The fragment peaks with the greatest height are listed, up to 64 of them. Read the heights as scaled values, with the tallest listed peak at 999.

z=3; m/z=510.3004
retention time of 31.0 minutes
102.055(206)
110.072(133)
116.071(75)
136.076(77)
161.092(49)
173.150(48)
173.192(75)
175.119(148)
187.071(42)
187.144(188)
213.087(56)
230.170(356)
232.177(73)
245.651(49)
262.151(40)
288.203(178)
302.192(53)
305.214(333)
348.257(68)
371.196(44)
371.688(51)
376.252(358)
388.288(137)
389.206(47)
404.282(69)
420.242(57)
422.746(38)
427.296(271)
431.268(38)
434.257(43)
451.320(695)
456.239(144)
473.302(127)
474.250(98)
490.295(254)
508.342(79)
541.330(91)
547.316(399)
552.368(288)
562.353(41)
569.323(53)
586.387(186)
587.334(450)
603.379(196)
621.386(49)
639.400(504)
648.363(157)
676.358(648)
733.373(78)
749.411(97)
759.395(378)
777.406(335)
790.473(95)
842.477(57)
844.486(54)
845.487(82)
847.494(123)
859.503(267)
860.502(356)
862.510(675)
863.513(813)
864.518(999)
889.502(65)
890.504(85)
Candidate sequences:
1. (tmtpro)-ANGETISTK(tmtpro)	99%
Precursor error: +2.6 ppm
Explained intensity: 38%
Backbone bonds with an ion: 8 of 8
Fragment ions:
- y1, 451.320
- y2, 552.368
- y3, 639.400
- b1, 376.252
- b2, 490.295
- b3, 547.316
- b4, 676.358
- b5, 777.406
- y3-H2O, 621.386
- b5-H2O, 759.395
- a1, 348.257
- a4, 648.363
- a5, 749.411
- imm(E), 102.055
- whole tag, 305.214

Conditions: Organism(s): Arabidopsis thaliana. The sample: material: seedlings; medium: MS solid medium. The protease here was trypsin. The mass spectrometer used was Q Exactive HF, with HCD as the fragmentation method.